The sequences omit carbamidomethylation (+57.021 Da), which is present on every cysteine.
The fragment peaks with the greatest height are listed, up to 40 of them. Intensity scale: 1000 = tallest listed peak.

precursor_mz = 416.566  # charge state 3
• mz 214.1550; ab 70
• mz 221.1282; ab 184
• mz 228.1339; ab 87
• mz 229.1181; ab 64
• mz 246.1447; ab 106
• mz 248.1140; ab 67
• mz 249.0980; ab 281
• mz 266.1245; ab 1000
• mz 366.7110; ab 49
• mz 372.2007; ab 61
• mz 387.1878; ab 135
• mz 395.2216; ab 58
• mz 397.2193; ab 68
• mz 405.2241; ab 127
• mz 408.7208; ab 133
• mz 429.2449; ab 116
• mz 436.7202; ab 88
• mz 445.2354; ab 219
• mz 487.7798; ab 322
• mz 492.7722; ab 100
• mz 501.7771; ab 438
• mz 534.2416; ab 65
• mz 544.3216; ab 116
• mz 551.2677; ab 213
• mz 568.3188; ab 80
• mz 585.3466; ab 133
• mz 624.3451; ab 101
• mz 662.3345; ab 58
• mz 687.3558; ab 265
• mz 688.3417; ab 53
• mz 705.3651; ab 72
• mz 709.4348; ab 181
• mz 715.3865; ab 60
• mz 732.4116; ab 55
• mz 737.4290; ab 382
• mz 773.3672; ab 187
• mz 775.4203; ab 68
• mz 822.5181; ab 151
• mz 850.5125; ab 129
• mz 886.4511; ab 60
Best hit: HQPGGGKVQIIN [highly likely, 90%]
PTMs: none | Molecular formula: C54H90N18O16 | Explained intensity: 45% | Bonds covered: 5 of 11 | Source protein: Microtubule-associated protein tau (MAPT, P10636) | Protein's organism: Homo sapiens | Specificity: one end was not made by the enzyme
Explained peaks:
ion	m/z
y2-H2O	228.1339
y2-NH3	229.1181
y2	246.1447
b2-H2O	248.1140
b2-NH3	249.0980
b2	266.1245
b8-H2O++	372.2007
int. PGGGK	397.2193
b9-NH3++	436.7202
b9++	445.2354
b10-H2O++	492.7722
b10++	501.7771
b6	534.2416
parent++	624.3451
b7	662.3345

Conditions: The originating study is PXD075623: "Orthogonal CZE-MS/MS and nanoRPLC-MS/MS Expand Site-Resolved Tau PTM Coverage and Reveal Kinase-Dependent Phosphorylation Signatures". Species: Homo sapiens. Experimental condition: material: recombinant tau protein; treatment: GSK3β in vitro phosphorylation; tau isoform: 2N4R. The digest was prepared with trypsin. MS2 spectra: HCD, acquired on Orbitrap Exploris 480.